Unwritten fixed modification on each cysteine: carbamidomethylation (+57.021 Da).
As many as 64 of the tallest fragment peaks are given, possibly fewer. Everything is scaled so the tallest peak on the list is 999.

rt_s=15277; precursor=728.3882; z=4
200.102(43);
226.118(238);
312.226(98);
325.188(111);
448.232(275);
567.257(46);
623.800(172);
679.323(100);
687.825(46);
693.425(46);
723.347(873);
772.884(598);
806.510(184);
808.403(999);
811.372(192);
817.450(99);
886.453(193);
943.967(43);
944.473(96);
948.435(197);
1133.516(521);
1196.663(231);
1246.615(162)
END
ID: VVLPQVGLFADGVAVAQIGQHTFDICR
Certainty: 99%
Modifications: only the fixed ones | Mass error: +0.5 ppm | Intensity explained: 98% | Protein: L-threonine dehydratase (ilvA-II, Q88CN1) | Position in protein: 220-246 | Organism: Pseudomonas putida | Measured neutral mass: 2909.524 Da
Assignments: y14^2+ 808.403; y12^2+ 723.347; y13^2+ 772.884; y9 1133.516; y3 448.232; PQ internal 226.118; b12 1196.663; y7 948.435; y16^2+ 886.453; y6 811.372; b8 806.510; y10^2+ 623.800; y10 1246.615; PQV internal 325.188; y11-NH3^2+ 679.323; b3 312.226; y17^2+ isotope 944.473; y9^2+ 567.257; b7 693.425; y11^2+ 687.825; y17^2+ 943.967; AQ internal 200.102

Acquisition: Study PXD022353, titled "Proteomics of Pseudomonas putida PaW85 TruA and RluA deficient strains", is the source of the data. Material from Pseudomonas putida KT2440 was analysed. Conditions of this sample: strain: PaW85 (KT2440 isogenic); material: whole cells; genotype: wild type; medium: M9 glucose + casamino acids; time: mid-log phase. The peptides result from digestion with trypsin. Instrument: LTQ Orbitrap XL.